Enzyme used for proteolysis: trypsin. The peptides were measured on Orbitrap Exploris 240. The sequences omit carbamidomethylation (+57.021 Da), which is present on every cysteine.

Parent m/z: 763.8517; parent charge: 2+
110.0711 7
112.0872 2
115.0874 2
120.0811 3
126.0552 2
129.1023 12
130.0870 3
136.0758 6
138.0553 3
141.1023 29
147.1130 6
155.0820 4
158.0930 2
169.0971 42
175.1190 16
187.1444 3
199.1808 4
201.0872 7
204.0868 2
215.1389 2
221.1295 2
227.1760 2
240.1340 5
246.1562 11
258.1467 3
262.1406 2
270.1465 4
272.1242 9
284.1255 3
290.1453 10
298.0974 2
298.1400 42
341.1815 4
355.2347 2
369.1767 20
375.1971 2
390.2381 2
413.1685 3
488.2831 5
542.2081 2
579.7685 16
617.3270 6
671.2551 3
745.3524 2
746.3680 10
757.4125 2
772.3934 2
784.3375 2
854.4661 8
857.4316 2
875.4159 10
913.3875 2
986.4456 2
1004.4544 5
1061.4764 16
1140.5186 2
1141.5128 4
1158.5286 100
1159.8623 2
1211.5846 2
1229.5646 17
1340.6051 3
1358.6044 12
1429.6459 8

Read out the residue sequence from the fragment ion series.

With a charge of 2+, the precursor at m/z 763.8517 amounts to 1525.689 Da as a neutral molecule.

The y ladder begins at 19.018 (water plus a proton) and is read from the C-terminus:
y1 175.1190: +156.1012 = R
y2 246.1562: +71.0372 = A
y3 375.1971: +129.0409 = E
y4 488.2831: +113.0860 = L/I
y5 617.3270: +129.0439 = E
y6 746.3680: +129.0410 = E
y7 875.4159: +129.0479 = E
y8 1004.4544: +129.0385 = E
y9 1061.4764: +57.0220 = G
y10 1158.5286: +97.0522 = P
y11 1229.5646: +71.0360 = A
y12 1358.6044: +129.0398 = E
y13 1429.6459: +71.0415 = A
Difference between MH+ and the last y ion: 97.05 = P

The b ladder begins at 1.007 (a proton) and is read from the N-terminus:
b2 169.0971: +168.0898 = possibly A + P
b3 298.1400: +129.0429 = E
b4 369.1767: +71.0367 = A

The sequence assigned to this spectrum is PAEAPGEEEEIEAR, and its computed mass is 1525.690 Da. Note that the steps do not separate L from I.

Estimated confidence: confident
Fragment annotation:
* 1158.5286 = y10
* 298.1400 = b3
* 169.0971 = b2
* 141.1023 = a2
* 369.1767 = b4
* 1229.5646 = y11
* 1061.4764 = y9
* 175.1190 = y1
* 579.7685 = y10 2+
* 1358.6044 = y12
* 246.1562 = y2
* 875.4159 = y7
* 746.3680 = y6
* 272.1242 = int. AEA
* 1429.6459 = y13
* 201.0872 = int. AE
* 617.3270 = y5
* 488.2831 = y4
* 1004.4544 = y8
* 341.1815 = a4
* 155.0820 = int. PG
* 270.1465 = a3
* 284.1255 = int. PGE
* 1340.6051 = y12-H2O
* 671.2551 = int. PGEEEE
* 413.1685 = int. PGEE
* 542.2081 = int. PGEEE
* 375.1971 = y3
* 1140.5186 = y10-H2O
* 112.0872 = imm. R-NH3
* 158.0930 = y1-NH3
* 986.4456 = y8-H2O